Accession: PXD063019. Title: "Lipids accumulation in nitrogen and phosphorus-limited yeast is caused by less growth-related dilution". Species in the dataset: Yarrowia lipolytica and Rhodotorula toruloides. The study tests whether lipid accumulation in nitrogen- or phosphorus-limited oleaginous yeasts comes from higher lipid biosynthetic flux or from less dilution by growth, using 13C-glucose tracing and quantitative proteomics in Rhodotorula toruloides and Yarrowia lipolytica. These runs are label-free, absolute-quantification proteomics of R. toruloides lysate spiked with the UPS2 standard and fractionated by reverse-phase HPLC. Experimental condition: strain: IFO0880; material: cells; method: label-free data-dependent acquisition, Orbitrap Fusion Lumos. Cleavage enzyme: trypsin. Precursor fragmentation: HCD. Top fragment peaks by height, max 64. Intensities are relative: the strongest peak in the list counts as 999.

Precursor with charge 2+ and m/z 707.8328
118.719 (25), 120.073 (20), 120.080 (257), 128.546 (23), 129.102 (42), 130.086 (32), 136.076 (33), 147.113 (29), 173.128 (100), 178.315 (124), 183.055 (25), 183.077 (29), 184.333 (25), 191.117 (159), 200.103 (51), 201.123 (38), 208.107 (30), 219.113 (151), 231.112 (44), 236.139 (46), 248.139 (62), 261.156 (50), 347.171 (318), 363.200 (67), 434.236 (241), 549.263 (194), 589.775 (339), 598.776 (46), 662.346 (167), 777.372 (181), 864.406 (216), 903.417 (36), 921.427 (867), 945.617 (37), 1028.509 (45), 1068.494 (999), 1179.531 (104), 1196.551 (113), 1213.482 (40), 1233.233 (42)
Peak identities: 120.080 F immonium, 191.117 a2, 200.103 internal AQ, 219.113 b2, 347.171 b3, 363.200 y3, 434.236 y4, 549.263 y5, 589.775 y11-H2O++, 598.776 y11++, 662.346 y6, 777.372 y7, 864.406 y8, 903.417 y9-H2O, 921.427 y9, 1068.494 y10, 1179.531 y11-NH3, 1196.551 y11
Interpretation: FAQFGSDLDASTR
Assignment confidence: very strong
Elemental formula: C61H91N17O22
Mass error: -1.0 ppm
Matched intensity: 83%
Cleavages seen: 9 of 12
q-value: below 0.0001
Observed mass: 1413.651 Da
Termini: one end was not made by the enzyme